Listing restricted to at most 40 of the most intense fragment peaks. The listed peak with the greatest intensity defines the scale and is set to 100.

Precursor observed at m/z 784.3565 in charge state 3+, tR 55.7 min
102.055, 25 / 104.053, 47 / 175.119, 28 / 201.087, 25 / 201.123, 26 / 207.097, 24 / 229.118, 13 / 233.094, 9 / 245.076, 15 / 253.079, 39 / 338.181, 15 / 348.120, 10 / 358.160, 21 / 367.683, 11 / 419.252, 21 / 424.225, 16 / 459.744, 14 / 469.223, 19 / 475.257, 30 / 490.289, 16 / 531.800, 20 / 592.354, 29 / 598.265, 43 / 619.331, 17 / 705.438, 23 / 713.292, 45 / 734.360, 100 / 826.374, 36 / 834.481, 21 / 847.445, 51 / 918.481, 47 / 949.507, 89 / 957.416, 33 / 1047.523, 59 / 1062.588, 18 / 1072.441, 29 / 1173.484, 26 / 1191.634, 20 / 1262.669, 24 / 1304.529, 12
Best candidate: (itraq8)-NAEDLAEMTDMLDEMYR
Reliability: 0.99
Other contenders: none close
Modified residues: an iTRAQ 8-plex tag on the N-terminus; Theoretical neutral mass: 2350.0434 Da; Intensity explained: 68%; From protein: Laminin subunit beta-1 (C7M84_007646, A0A423TBN1); Taxon: Penaeus vannamei
Peak assignments: imm(E) 102.055, imm(M) 104.053, y1 175.119, internal AE 201.087, internal DL-CO 201.123, internal DL 229.118, internal MT 233.094, internal ED 245.076, y2 338.181, internal MTD 348.120, internal EDL 358.160, b1 419.252, y3 469.223, b2 490.289, y4 598.265, b3 619.331, y5 713.292, b4 734.360, y6 826.374, b5 847.445, b6 918.481, y7 957.416, b7 1047.523, y8 1072.441, y9 1173.484, y10 1304.529

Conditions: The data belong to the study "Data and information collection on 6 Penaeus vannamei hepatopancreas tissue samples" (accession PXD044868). Source organism: Penaeus vannamei. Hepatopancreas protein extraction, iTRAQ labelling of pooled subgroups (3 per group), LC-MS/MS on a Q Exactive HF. Sample details: material: hepatopancreas; treatment: white spot syndrome virus infection; time: 12 h post infection. The protease here was trypsin. The instrument in this experiment was Q Exactive HF.